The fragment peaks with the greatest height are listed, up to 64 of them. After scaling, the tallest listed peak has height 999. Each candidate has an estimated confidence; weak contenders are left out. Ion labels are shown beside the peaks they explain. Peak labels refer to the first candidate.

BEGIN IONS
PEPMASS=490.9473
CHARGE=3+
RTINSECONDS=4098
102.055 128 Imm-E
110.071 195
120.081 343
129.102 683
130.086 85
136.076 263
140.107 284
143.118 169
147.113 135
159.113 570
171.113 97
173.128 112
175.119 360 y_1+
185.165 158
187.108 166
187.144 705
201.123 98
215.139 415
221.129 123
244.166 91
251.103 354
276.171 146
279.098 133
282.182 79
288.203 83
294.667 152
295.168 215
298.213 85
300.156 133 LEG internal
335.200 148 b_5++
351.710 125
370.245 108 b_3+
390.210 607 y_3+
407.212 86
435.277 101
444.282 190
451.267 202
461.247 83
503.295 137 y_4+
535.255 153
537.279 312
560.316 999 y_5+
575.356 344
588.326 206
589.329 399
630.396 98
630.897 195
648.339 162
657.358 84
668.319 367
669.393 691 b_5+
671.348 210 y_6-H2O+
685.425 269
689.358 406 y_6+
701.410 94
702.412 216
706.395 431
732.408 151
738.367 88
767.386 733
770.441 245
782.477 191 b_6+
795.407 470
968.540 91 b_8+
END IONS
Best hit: KLQK[Propionyl]DLEGLSQR
ID confidence: probable
Lower-ranked matches: none close
Mods: propionylation on K4
Molecular formula: C63H111N19O21
Monoisotopic mass: 1469.8202 Da
Precursor error: -0.1 ppm
Intensity explained: 26%
Backbone bonds with an ion: 7 of 11
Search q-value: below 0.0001
Protein's organism: Homo sapiens

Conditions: Species in the dataset: Escherichia coli and Homo sapiens. Experimental condition: strain: A549; material: cells; treatment: 4% formaldehyde fixation; dose: 1 mM labeling reagent; time: 30 min labeling; medium: Ham's F-12K with 10% FBS. Proteins were cut into peptides with trypsin. Note that the data were acquired on Orbitrap Eclipse with HCD fragmentation.